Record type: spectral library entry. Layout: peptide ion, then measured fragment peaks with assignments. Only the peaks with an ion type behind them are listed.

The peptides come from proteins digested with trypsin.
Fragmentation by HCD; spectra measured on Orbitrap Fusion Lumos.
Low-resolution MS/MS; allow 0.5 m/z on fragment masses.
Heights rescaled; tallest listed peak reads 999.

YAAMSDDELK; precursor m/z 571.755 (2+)
908.4;999 y8
563.0;708 precursor-H2O++
207.1;638 a2
235.1;506 b2
909.4;458 y8 isotope
837.5;450 y7
706.4;430 y6
979.5;409 y9
306.1;267 b3
707.4;180 y6 isotope
980.5;169 y9 isotope
838.4;155 y7 isotope
504.3;99 y4
260.2;94 y2
619.3;78 y5
389.3;48 y3
371.4;42 y3-H2O
505.4;37 y4 isotope
890.5;31 y8-H2O
Est. probability: 0.99

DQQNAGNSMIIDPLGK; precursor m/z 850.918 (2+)
414.3;999 y4
1144.6;489 y11
529.4;375 y5
842.2;368 precursor-H2O++
244.1;310 b2
642.5;300 y6
557.2;261 b5
1145.7;246 y11 isotope
886.4;237 y8
755.5;229 y7
1215.8;188 y12
415.2;178 y4 isotope
204.2;169 y2
728.4;163 b7
1155.5;143 b11-NH3
1087.7;122 y10
973.6;117 y9
558.2;111 b5 isotope
354.1;108 b3-H2O
798.4;103 b8-NH3
1216.6;98 y12 isotope
Est. probability: 0.99

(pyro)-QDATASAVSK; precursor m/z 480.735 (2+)
562.4;999 y6
491.3;926 y5
381.2;584 b4-H2O
234.2;427 y2
663.5;365 y7
563.4;322 y6 isotope
399.2;320 b4
452.2;258 b5-H2O
471.6;210 precursor-H2O++
492.4;205 y5 isotope
404.4;192 y4
333.2;160 y3
664.4;132 y7 isotope
298.1;124 b3
216.1;100 y2-H2O
539.3;97 b6-H2O
371.2;96 a4
610.3;79 b7-H2O
227.1;78 b2
544.3;76 y6-H2O
332.3;75 y7++
400.2;73 b4 isotope
734.4;68 y8
645.4;67 y7-H2O
470.2;53 b5
270.1;49 a3
Est. probability: 0.99